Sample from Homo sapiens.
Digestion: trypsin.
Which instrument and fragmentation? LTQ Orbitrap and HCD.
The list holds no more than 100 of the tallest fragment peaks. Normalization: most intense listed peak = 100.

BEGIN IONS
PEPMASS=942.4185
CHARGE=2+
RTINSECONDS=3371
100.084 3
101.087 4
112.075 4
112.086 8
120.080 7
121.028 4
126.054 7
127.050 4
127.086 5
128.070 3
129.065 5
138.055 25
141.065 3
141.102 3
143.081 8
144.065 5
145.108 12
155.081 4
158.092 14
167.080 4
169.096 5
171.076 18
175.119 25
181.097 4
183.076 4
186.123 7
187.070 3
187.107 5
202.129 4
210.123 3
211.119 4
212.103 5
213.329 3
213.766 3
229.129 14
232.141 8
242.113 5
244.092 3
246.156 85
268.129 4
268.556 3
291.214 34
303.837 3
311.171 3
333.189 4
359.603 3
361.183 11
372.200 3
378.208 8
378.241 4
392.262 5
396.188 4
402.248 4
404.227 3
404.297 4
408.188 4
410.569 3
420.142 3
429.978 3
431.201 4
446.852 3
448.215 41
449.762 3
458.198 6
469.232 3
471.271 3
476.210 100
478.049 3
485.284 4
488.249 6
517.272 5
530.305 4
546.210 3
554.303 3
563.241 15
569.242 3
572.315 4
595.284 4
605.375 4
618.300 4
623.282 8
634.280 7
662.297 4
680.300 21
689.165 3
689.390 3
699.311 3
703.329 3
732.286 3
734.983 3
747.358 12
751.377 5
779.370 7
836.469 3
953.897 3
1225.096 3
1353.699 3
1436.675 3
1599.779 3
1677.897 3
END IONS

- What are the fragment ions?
  476.21 b3 | 246.16 y2 | 448.22 y4 | 175.12 y1 | 680.30 b5 | 563.24 y5 | 158.09 y1-NH3 | 229.13 y2-NH3 | 145.11 cleaved tag | 747.36 y7 | 361.18 b2 | 232.14 b1 | 112.09 immonium R-NH3 | 623.28 b4 | 779.37 b6 | 634.28 y6 | 120.08 immonium F | 458.20 b3-H2O | 751.38 a6 | 662.30 b5-H2O | 333.19 a2 | 595.28 a4 | 244.09 internal NE | 187.07 internal AD | 546.21 y5-NH3

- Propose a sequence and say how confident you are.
  1. [iTRAQ4plex]-SEDFGVNEDLADSDAR (0.99)

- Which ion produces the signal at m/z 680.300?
  The annotation at m/z 680.300 is b5, which stands for the first 5 residues (SEDFG), charge 1+.

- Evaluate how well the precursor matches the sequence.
  A theoretical m/z of 942.4224 puts the error at -4.1 ppm.

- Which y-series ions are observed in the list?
  y1, y2, y4, y5, y6 and y7.